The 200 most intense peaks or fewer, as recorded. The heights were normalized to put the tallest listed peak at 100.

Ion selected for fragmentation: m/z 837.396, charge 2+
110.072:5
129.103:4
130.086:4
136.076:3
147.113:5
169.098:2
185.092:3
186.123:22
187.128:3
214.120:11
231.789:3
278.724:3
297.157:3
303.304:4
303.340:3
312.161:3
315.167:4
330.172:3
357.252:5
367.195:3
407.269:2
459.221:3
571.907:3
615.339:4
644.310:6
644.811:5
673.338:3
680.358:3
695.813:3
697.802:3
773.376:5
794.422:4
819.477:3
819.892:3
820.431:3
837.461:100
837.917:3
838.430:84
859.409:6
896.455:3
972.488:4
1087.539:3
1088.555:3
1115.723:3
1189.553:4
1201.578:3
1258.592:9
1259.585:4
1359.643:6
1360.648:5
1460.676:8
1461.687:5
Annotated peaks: 147.113 y(1) | 357.252 y(3) | 615.339 y(5) | 859.409 y(7) | 972.488 y(8) | 1087.539 y(9) | 1201.578 y(10) | 1258.592 y(11) | 1359.643 y(12) | 1460.676 y(13) | 214.120 b(2) | 315.167 b(3) | 129.103 y(1)-H2O | 130.086 y(1)-NH3 | 297.157 b(3)-H2O | 186.123 a(2) | 187.128 a(2) 13C | 1259.585 y(11) 13C | 1360.648 y(12) 13C | 1461.687 y(13) 13C
ID: NVTTGNDLEDEEPLK
Conf.: secure, 99%
Formula: C69H112N18O30
Matched intensity: 29%
Backbone bonds with an ion: 10 of 14
Neutral mass: 1672.777 Da
Stretches of unproven order: N1-V2, E9-D10, P13-L14

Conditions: Proteins were proteolysed with trypsin. Fragmentation type: HCD.